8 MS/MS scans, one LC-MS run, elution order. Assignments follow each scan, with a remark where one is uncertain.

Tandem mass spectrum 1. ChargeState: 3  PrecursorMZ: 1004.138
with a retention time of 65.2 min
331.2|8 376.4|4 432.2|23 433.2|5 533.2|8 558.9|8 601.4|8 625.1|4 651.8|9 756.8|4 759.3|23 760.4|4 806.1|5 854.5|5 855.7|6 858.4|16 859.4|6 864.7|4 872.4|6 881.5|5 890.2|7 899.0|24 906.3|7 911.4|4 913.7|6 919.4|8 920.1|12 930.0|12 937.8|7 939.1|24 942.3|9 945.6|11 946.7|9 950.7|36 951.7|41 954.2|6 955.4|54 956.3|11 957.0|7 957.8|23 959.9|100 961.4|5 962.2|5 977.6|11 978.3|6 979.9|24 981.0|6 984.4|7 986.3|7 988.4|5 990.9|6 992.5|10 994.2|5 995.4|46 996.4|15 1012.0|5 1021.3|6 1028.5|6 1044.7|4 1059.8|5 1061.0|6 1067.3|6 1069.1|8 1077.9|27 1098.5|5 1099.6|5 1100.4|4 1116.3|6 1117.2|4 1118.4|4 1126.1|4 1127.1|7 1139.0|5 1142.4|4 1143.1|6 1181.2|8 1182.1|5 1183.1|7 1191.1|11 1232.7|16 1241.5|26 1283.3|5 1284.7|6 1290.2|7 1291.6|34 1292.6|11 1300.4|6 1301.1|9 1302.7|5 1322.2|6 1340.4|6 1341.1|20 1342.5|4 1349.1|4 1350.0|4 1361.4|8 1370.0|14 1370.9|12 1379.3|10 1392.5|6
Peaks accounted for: y2 +RR = 331.2; y9²⁺ = 558.9; y16²⁺ = 959.9; y20²⁺ = 1191.1; y22²⁺ +TP = 1290.2; b2 +(tmt)-SD = 432.2; b3 +T = 533.2; b5 +PE = 759.3; b6 +V = 858.4; b7 +H = 995.4; b10 +PPL = 1302.7; b10²⁺ = 651.8; b17²⁺ = 1061.0; b7-H2O = 977.6; b10-H2O = 1284.7; b15-H2O²⁺ = 939.1; b17-H3PO4²⁺ = 1012.0; b18-H3PO4²⁺ = 1069.1; b22-H3PO4²⁺ = 1291.6; b23-H3PO4²⁺ = 1370.0; b15-H3PO4²⁺ or y23³⁺ = 899.0; b2 iso1 = 433.2; b5 iso1 = 760.4; b6 iso1 = 859.4
Candidate peptides:
- (tmt)-SDTPEVHPPLPISQS(ph)PENESNDRR (confidence 90%)
- (tmt)-SDTPEVHPPLPIS(ph)QSPENESNDRR (confidence 10%)
These differ only in where the modification sits.
Modified residues: a TMT 6/10/11-plex tag on the N-terminus and phosphorylation on S15
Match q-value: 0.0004
Order taken from the database: S1-D2, P9-L10, P11-S15, P16-E17, N18-D22

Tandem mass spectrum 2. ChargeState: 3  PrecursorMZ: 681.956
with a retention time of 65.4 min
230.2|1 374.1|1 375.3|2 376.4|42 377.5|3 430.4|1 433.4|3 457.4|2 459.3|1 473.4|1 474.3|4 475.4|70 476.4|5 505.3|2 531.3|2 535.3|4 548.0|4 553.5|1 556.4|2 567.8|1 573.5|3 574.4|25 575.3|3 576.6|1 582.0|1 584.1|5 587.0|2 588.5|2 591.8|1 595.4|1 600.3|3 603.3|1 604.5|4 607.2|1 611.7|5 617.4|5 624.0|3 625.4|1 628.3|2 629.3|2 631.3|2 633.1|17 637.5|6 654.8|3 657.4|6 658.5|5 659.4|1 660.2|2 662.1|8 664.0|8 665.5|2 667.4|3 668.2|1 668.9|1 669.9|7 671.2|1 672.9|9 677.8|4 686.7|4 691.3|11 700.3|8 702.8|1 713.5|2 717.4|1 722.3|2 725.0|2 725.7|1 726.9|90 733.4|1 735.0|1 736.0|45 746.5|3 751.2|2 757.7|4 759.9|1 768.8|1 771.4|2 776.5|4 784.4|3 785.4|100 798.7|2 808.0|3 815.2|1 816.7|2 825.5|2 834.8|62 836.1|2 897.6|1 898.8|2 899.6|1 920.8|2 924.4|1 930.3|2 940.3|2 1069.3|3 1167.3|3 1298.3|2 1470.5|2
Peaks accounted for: y1 +K(tmt) = 376.4; y2 +V = 475.4; y3 +V = 574.4; y5 +TA = 746.5; b9 = 1167.3; b9²⁺ = 584.1; b11²⁺ +MT = 700.3; b12 +A = 1470.5; b12²⁺ = 736.0; b13²⁺ +V = 785.4; b14²⁺ +V = 834.8; y3-H2O = 556.4; y14-H2O³⁺ = 633.1; b7-H3PO4 = 825.5; b8-H3PO4 = 940.3; b9-H3PO4 = 1069.3; b9-H3PO4²⁺ = 535.3; b11-H2O²⁺ = 691.3; b12-H3PO4²⁺ = 686.7; b12-H2O²⁺ = 726.9; y1 iso1 = 377.5; y2 iso1 = 476.4; y3 iso1 = 575.3
Candidate peptides:
- (ac)-SDQDHS(ph)MDEMTAVVK(tmt) (confidence 70%)
- (ac)-S(ph)DQDHSMDEMTAVVK(tmt) (confidence 25%)
These differ only in where the modification sits.

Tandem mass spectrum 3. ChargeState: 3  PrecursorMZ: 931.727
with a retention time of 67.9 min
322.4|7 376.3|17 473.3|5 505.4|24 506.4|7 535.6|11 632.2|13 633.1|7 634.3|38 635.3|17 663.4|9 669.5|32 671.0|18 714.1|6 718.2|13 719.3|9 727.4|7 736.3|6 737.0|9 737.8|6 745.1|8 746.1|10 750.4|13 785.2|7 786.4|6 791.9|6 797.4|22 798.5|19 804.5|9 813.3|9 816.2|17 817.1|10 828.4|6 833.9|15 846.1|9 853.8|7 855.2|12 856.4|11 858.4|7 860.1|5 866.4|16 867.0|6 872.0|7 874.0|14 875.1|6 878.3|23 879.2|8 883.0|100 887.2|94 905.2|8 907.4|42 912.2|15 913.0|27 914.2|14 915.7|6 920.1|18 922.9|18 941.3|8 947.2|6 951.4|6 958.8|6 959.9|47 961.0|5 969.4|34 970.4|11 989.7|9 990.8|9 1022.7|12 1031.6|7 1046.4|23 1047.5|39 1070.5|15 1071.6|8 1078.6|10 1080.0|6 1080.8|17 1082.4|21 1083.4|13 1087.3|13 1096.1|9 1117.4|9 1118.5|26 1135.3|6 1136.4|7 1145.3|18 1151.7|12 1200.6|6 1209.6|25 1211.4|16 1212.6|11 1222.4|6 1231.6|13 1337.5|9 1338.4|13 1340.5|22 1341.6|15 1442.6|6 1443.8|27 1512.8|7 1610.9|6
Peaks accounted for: y1 +K(tmt) = 376.3; y2 +E = 505.4; y3 +E = 634.3; y4 +Y = 797.4; y5 +D = 912.2; y6 +G = 969.4; y7 +T = 1070.5; y10²⁺ +SS(ph)E = 727.4; y11²⁺ +E = 791.9; y16²⁺ = 1022.7; y17²⁺ +E = 1087.3; b4 = 750.4; b6 +GA = 878.3; b8 +GF = 1082.4; b9 +E = 1211.4; b10 +E = 1340.5; b10²⁺ = 671.0; b14²⁺ = 913.0; b15²⁺ +G = 941.3; b17²⁺ +DY = 1080.8; b18²⁺ +E = 1145.3; y6-H2O = 951.4; b13-H3PO4²⁺ = 813.3; b17-H3PO4²⁺ = 1031.6; b18-H3PO4²⁺ = 1096.1; a7 = 907.4; y3 iso1 = 635.3; b6 iso1 = 879.2; y6 iso1 = 970.4; y7 iso1 = 1071.6; b8 iso1 = 1083.4; b9 iso1 = 1212.6; b10 iso1 = 1341.6
Candidate peptides:
- (tmt)-FEDEGAGFEESS(ph)ETGDYEEK(tmt) (confidence 70%)
- (tmt)-FEDEGAGFEES(ph)SETGDYEEK(tmt) (confidence 30%)
These differ only in where the modification sits.

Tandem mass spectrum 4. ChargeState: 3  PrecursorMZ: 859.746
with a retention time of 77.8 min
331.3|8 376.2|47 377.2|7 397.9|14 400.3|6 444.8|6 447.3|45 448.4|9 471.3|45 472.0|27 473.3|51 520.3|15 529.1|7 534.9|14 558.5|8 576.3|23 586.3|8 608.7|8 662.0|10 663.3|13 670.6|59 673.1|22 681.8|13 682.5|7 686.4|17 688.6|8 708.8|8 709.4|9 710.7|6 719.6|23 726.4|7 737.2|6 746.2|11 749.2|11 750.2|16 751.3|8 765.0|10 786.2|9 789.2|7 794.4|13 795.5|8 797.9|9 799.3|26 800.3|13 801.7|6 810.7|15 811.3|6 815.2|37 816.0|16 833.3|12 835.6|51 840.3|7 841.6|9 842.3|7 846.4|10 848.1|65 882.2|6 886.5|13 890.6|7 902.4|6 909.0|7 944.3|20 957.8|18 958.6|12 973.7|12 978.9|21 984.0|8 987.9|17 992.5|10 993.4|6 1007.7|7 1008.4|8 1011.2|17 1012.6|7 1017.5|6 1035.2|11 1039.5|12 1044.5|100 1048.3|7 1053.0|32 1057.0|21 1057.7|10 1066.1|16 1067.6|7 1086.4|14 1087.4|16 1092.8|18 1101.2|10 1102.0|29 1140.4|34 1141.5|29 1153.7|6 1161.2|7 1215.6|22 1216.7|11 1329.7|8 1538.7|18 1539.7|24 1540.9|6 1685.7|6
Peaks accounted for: y1 +K(tmt) = 376.2; y2 +A = 447.3; y3 +E = 576.3; y4 +S = 663.3; y10²⁺ = 681.8; y11²⁺ +E = 746.2; y13²⁺ +SI = 846.4; b5 = 686.4; b6 +L = 799.3; b7 +S = 886.5; b10 +SIE = 1215.6; b11 +N = 1329.7; b12²⁺ +S = 708.8; b16²⁺ = 957.8; b18²⁺ +SE = 1066.1; b19²⁺ +A = 1102.0; y11-H2O²⁺ = 737.2; b14-H2O²⁺ = 848.1; b16-H3PO4²⁺ = 909.0; b17-H2O²⁺ = 992.5; b18-H2O²⁺ = 1057.0; y1 iso1 = 377.2; y2 iso1 = 448.4; b6 iso1 = 800.3; b10 iso1 = 1216.7
Candidate peptides:
- (tmt)-ASQGLLSSIENSES(ph)DSSEAK(tmt) (confidence 75%)
- (tmt)-ASQGLLSSIENS(ph)ESDSSEAK(tmt) (confidence 15%)
- (tmt)-ASQGLLSSIENSESDS(ph)SEAK(tmt) (confidence 10%)
These differ only in where the modification sits.

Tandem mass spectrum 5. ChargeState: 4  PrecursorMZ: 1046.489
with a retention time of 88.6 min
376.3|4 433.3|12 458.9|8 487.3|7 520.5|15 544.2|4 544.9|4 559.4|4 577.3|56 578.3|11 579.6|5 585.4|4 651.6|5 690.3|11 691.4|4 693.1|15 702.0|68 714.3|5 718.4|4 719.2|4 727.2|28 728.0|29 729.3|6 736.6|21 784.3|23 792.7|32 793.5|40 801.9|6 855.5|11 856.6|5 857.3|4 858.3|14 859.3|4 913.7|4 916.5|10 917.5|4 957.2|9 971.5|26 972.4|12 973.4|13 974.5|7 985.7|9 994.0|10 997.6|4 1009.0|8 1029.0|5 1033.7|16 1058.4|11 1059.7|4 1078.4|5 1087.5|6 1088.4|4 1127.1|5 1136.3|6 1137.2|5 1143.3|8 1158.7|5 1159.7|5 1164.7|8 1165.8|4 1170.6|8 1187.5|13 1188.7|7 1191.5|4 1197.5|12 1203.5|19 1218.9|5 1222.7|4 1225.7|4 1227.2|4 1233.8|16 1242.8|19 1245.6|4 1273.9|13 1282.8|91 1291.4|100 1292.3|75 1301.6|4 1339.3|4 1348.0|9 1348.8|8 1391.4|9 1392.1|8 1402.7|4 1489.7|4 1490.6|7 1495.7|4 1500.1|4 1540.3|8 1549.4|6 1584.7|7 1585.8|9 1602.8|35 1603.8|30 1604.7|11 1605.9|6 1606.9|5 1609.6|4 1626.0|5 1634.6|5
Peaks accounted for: y1 +K(tmt) = 376.3; y2 +G = 433.3; y3 +S = 520.5; y4 +G = 577.3; y5 +L = 690.3; y7 +PE = 916.5; y8 +G = 973.4; y9 +N = 1087.5; y10 +A = 1158.7; y17²⁺ = 985.7; y22²⁺ = 1242.8; y23²⁺ +P = 1291.4; y24²⁺ +L = 1348.0; y25²⁺ +S = 1391.4; b4 = 729.3; b5 +E = 858.3; b6 +L = 971.5; b7 +S = 1058.4; b8 +E = 1187.5; b9 +N = 1301.6; b10 +T = 1402.7; b10²⁺ = 702.0; b11 +S = 1489.7; b12 +L = 1602.8; y19-H3PO4²⁺ = 1029.0; b12-H2O = 1584.7; b8-NH3 or b20-H2O²⁺ = 1170.6; y4 iso1 = 578.3; y5 iso1 = 691.4; b5 iso1 = 859.3; y7 iso1 = 917.5; b6 iso1 = 972.4; y8 iso1 = 974.5; y9 iso1 = 1088.4; b8 iso1 = 1188.7; b12 iso1 = 1603.8
Candidate peptides:
- (tmt)-IEEQELSENTSLPAEEANGSLS(ph)EEEANGPELGSGK(tmt) (confidence 50%)
- (tmt)-IEEQELSENTSLPAEEANGS(ph)LSEEEANGPELGSGK(tmt) (confidence 45%)
These differ only in where the modification sits.

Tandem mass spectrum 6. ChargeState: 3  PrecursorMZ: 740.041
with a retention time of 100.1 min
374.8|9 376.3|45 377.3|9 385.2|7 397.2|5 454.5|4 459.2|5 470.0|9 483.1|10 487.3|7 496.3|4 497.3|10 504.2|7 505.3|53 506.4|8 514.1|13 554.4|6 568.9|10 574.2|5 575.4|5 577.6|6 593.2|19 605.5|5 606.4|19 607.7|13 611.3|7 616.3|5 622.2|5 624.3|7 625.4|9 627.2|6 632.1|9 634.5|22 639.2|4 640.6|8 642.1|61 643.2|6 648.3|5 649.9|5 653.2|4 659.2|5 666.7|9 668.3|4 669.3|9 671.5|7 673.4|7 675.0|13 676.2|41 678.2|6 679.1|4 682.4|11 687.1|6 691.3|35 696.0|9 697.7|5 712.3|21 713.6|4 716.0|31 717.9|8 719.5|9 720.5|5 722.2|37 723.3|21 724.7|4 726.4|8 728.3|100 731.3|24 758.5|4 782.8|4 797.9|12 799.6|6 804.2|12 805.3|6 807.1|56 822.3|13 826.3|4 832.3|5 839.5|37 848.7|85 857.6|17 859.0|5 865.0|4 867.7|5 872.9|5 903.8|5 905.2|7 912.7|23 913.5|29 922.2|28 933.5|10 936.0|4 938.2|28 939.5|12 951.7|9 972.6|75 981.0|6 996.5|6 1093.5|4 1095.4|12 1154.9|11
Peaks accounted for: y1 +K(tmt) = 376.3; y2 +E = 505.3; y3 +T = 606.4; y5 +DT = 822.3; b4 = 726.4; b5 +L = 839.5; b9²⁺ = 634.5; b12²⁺ +EDT = 807.1; b13²⁺ +T = 857.6; y2-H2O = 487.3; y6-H2O = 933.5; b8-H2O²⁺ = 568.9; b9-H2O²⁺ = 625.4; b12-H2O²⁺ = 797.9; b13-H2O²⁺ = 848.7; y1 iso1 = 377.3; y2 iso1 = 506.4
Candidate peptides:
- (tmt)-ESS(ph)LLVSELEDTTEK(tmt) (confidence 50%)
- (tmt)-ES(ph)SLLVSELEDTTEK(tmt) (confidence 50%)
These differ only in where the modification sits.

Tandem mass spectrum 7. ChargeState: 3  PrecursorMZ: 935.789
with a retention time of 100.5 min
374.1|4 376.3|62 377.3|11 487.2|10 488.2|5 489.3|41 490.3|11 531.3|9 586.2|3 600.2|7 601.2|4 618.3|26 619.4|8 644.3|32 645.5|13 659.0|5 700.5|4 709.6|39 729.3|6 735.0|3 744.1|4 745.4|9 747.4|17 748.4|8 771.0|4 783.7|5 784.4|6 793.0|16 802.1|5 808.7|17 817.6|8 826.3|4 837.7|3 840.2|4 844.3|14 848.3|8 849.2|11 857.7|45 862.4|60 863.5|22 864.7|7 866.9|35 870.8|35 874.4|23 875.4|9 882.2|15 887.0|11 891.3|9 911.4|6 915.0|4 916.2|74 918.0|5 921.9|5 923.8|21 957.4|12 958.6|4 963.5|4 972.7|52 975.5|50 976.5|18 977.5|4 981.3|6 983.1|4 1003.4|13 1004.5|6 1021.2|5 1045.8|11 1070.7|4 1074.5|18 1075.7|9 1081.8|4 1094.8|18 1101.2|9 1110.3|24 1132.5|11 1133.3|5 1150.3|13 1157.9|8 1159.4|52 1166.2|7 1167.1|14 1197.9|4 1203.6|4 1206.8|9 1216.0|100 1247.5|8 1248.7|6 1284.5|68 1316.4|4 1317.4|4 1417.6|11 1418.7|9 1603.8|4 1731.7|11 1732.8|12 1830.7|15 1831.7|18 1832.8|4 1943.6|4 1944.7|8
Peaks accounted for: y1 +K(tmt) = 376.3; y2 +L = 489.3; y3 +E = 618.3; y4 +E = 747.4; y4²⁺ = 374.1; y5 +D = 862.4; y6 +L = 975.5; y7 +V = 1074.5; y8 +E = 1203.6; b3 +(tmt)-TSL = 531.3; b4 +I = 644.3; b5 +T = 745.4; b6 +E = 874.4; b7 +E = 1003.4; b8 +E = 1132.5; b9 +D = 1247.5; b13 = 1731.7; b14 +V = 1830.7; b14²⁺ = 916.2; b15²⁺ +L = 972.7; b17²⁺ +DE = 1094.8; b18²⁺ +E = 1159.4; b19²⁺ +L = 1216.0; y3-H2O = 600.2; y4-H2O = 729.3; y5-H2O = 844.3; y11-H2O²⁺ = 771.0; b10-H3PO4²⁺ = 659.0; b11-H3PO4 = 1417.6; b11-H3PO4²⁺ = 709.6; b12-H2O²⁺ = 793.0; b13-H3PO4²⁺ = 817.6; b15-H3PO4²⁺ = 923.8; b15-H2O²⁺ = 963.5; b17-H3PO4²⁺ = 1045.8; b18-H3PO4²⁺ = 1110.3; y14-H2O²⁺ or y6-H2O = 957.4; y1 iso1 = 377.3; y2 iso1 = 490.3; y3 iso1 = 619.4; b4 iso1 = 645.5; y4 iso1 = 748.4; y5 iso1 = 863.5; b6 iso1 = 875.4; y6 iso1 = 976.5; b7 iso1 = 1004.5; y7 iso1 = 1075.7; b8 iso1 = 1133.3; b9 iso1 = 1248.7; b11-H3PO4 iso1 = 1418.7; b14 iso1 = 1831.7
Candidate peptides:
- (tmt)-TSLITEEEDS(ph)TSEVLDEELK(tmt) (confidence 80%)
- (tmt)-TSLITEEEDSTS(ph)EVLDEELK(tmt) (confidence 10%)
- (tmt)-TSLITEEEDST(ph)SEVLDEELK(tmt) (confidence 10%)
These differ only in where the modification sits.

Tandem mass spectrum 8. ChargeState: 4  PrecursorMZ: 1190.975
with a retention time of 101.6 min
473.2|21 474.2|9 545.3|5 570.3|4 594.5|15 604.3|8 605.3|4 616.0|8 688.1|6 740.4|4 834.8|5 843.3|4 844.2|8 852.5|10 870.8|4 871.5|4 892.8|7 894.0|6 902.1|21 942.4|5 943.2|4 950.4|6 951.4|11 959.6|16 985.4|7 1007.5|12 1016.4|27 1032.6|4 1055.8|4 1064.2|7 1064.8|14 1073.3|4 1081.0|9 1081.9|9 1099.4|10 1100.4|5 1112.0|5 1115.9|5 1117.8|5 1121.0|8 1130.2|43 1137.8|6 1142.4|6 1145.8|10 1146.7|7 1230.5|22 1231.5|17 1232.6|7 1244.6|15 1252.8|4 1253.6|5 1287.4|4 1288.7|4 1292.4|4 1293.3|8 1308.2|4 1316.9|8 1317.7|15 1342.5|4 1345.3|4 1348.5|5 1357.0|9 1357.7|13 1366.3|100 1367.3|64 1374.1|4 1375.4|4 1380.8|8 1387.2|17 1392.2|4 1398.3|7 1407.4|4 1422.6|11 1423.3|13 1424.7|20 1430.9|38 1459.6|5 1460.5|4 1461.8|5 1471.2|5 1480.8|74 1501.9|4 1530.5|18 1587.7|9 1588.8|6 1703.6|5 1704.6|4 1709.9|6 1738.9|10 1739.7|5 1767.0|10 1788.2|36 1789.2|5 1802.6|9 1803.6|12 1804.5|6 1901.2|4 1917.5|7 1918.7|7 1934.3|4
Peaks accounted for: y4 = 473.2; y5 +M = 604.3; y16²⁺ = 1081.9; y21²⁺ = 1317.7; y22²⁺ +P = 1366.3; y23²⁺ +L = 1422.6; b4 = 740.4; b5 +M = 871.5; b6 +N = 985.4; b7 +N = 1099.4; b8 +M = 1230.5; b8²⁺ = 616.0; b9 +G = 1287.4; b11 +GD = 1459.6; b13 +ED = 1703.6; b13²⁺ = 852.5; b14 +V = 1802.6; b14²⁺ = 902.1; b15²⁺ +D = 959.6; b23²⁺ = 1357.7; y4 iso1 = 474.2; y5 iso1 = 605.3; b7 iso1 = 1100.4; b8 iso1 = 1231.5; b11 iso1 = 1460.5; b13 iso1 = 1704.6; b14 iso1 = 1803.6
Candidate peptides:
- (tmt)-FSEM(ox)MNNMGGDEDVDLPEVDGADDDS(ph)QDSDDEK(tmt)MPDLE (confidence 45%)
- (tmt)-FSEM(ox)MNNMGGDEDVDLPEVDGADDDSQDS(ph)DDEK(tmt)MPDLE (confidence 45%)
- (tmt)-FSEMM(ox)NNMGGDEDVDLPEVDGADDDS(ph)QDSDDEK(tmt)MPDLE (confidence 10%)
These differ only in where the modification sits.

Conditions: Sample origin: Homo sapiens. Nuclear/cytosolic fractionation; LysC/trypsin digestion, TMT labelling and pooling, Fe-NTA phosphopeptide enrichment, high-pH reversed-phase fractionation (6 fractions); nanoLC on Accucore150 C18, Orbitrap Fusion Lumos, SPS-MS3 TMT. Sample details: strain: HEK293T; material: cells; extract: phosphopeptide enrichment (Fe-NTA); fraction: 3. Protein digestion was performed with trypsin. Measured on Orbitrap Fusion Lumos (CID). Fragment masses are of low resolution, good to about 0.5 m/z.